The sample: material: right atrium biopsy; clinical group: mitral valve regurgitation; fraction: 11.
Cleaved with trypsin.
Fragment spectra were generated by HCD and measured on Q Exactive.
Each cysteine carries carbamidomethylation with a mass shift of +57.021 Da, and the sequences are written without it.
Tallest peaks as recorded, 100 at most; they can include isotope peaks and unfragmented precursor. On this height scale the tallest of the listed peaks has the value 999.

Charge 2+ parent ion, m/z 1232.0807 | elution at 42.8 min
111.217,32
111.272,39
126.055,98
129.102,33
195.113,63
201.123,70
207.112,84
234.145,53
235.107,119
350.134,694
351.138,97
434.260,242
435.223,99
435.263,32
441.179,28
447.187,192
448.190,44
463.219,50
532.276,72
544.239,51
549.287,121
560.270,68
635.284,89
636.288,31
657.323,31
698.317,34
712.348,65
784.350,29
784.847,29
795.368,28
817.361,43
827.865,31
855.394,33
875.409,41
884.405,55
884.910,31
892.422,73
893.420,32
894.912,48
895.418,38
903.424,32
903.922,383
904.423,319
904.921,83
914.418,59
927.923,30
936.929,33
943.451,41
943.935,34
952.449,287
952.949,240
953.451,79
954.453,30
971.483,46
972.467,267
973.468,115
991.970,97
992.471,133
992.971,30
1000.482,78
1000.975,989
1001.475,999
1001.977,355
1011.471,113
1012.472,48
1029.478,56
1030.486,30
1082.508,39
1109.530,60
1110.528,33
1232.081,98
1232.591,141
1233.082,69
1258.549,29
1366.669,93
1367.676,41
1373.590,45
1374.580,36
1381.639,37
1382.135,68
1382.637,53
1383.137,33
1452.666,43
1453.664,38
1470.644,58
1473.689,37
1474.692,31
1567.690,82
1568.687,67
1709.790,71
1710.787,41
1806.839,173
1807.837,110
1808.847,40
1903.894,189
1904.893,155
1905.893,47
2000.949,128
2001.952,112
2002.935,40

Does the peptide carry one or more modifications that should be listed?
Yes, it bears deamidation on N17.

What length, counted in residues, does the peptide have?
The peptide has 21 residues.

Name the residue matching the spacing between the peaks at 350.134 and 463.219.
The distance between the peaks is 113.085, which fits the residue mass of leucine or isoleucine (L/I), 113.084.

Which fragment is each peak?
y2+ (234.145), y4+ (434.260), y5+ (549.287), y6+ (712.348), y7+ (875.409), y8+ (972.467), y9+ (1109.530), y11+ (1366.669), y14+ (1709.790), y14++ (855.394), y15+ (1806.839), y15++ (903.922), y16+ (1903.894), y16++ (952.449), y17+ (2000.949), y17++ (1000.975), b2+ (235.107), b3+ (350.134), b4+ (463.219), b5+ (560.270), b6+ (657.323), y1-H2O+ (129.102), y15-H2O++ (894.912), y16-H2O++ (943.451), y16-NH3++ (943.935), y17-H2O++ (991.970), y17-NH3++ (992.471), b13-H2O+ (1473.689), a2+ (207.112), a4+ (435.223), a5+ (532.276), prec++ (1232.081), internal-PP (195.113), internal-SI (201.123), internal-PPMD (441.179), internal-PPPPMD (635.284), internal-PPMDEK (698.317), b3+ iso1 (351.138), y4+ iso1 (435.263), internal-PPPPMD iso1 (636.288), y15-H2O++ iso1 (895.418), y15++ iso1 (904.423), y15++ iso2 (904.921), y16++ iso1 (952.949), y16++ iso2 (953.451), y8+ iso1 (973.468), y17-NH3++ iso1 (992.971), y17++ iso1 (1001.475), y17++ iso2 (1001.977), y9+ iso1 (1110.528), prec++ iso1 (1232.591), y11+ iso1 (1367.676), b13-H2O+ iso1 (1474.692), y14+ iso1 (1710.787), y15+ iso1 (1807.837), y15+ iso2 (1808.847), y16+ iso1 (1904.893), y16+ iso2 (1905.893), y17+ iso1 (2001.952)

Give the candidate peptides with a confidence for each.
SFDIPPPPMDEKHPYYN[Deamidated]SISK, probability 99%